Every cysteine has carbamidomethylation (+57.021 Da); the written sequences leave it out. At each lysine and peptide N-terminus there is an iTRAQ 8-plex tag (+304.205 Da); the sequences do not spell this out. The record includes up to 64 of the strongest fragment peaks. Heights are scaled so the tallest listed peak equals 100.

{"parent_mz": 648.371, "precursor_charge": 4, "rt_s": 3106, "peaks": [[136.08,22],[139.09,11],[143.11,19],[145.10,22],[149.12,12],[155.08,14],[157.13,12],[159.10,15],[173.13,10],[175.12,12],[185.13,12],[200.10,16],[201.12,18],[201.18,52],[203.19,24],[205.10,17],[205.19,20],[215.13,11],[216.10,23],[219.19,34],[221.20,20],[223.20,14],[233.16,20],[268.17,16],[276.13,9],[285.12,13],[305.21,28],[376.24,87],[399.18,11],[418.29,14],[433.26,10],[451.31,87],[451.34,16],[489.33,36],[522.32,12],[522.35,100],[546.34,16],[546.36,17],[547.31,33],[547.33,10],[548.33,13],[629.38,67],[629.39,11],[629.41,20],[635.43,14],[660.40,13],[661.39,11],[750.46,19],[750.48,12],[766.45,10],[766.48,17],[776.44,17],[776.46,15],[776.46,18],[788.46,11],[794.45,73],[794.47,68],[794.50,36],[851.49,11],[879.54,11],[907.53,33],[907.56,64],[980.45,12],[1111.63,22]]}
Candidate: AIGTFLFGAAASQSLTDIAK
Confidence: 99%
Runners-up: none found
Modifications: only the fixed ones
Molecular formula: C104[13C]14H192N28[15N]2O34
Calculated monoisotopic mass: 2589.4628 Da
Matched intensity: 38%
Bond coverage: 10 of 19
Protein: Phospholipid phosphatase 1 (PLPP1, A0ABI7Z9G9)
Stretches of unproven order: T4-F5, F7-G8, A9-T16
Ions assigned: 200.10 -> int GAA; 276.13 -> int FGA; 305.21 -> whole tag; 376.24 -> b1; 451.31 -> y1; 489.33 -> b2; 522.35 -> y2; 546.36 -> b3; 629.39 -> b4-H2O; 635.43 -> y3; 750.48 -> y4; 776.46 -> b5-H2O; 794.47 -> b5; 907.56 -> b6; 1111.63 -> b8

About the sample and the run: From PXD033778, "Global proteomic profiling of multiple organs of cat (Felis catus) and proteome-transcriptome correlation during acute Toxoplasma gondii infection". The biological source of the sample is Felis catus. The sample: time: 7 days post-infection. Digestion was done with trypsin. Acquisition was done on TripleTOF 5600.